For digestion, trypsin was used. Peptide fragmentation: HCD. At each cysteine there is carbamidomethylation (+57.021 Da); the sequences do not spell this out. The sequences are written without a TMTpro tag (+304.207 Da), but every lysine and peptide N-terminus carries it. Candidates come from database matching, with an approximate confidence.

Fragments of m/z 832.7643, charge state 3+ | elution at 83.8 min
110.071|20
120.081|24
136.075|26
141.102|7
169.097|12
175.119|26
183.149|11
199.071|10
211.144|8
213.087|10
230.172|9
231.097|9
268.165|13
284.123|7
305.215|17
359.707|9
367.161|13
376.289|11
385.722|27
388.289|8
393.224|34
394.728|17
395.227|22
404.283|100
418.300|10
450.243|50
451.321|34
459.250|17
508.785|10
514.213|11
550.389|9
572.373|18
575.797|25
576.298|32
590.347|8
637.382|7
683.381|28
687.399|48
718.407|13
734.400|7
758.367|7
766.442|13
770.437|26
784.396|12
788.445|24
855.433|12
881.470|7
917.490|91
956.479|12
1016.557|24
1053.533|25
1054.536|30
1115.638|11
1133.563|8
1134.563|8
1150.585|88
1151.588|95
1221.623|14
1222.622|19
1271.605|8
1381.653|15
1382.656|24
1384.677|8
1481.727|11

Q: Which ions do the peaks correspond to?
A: 175.119: y1, 393.224: y3, 784.396: y6, 855.433: y7, 956.479: y8, 1053.533: y9, 1150.585: y10, 575.797: y10^2+, 1221.623: y11, 1381.653: y12, 404.283: b1, 572.373: b3, 687.399: b4, 788.445: b5, 917.490: b6, 1016.557: b7, 1133.563: y10-NH3, 770.437: b5-H2O, 376.289: a1, 141.102: PA-CO internal, 169.097: PA internal, 213.087: TE-H2O internal, 231.097: TE internal, 284.123: PAD internal, 514.213: PADTE internal, 120.081: immonium F, 136.075: immonium Y, 305.215: tag ion, 576.298: y10^2+ iso1, 1054.536: y9 iso1, 1134.563: y10-NH3 iso1, 1151.588: y10 iso1, 1222.622: y11 iso1, 1382.656: y12 iso1

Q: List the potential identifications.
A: VPADTEVVCAPPTAYIDFAR (secure, 99%)

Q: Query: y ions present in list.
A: y1, y3, y6, y7, y8, y9, y10, y11 and y12.

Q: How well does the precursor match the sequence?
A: The m/z calculates to 832.7636, so the error is +0.8 ppm.

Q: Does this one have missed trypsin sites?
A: No.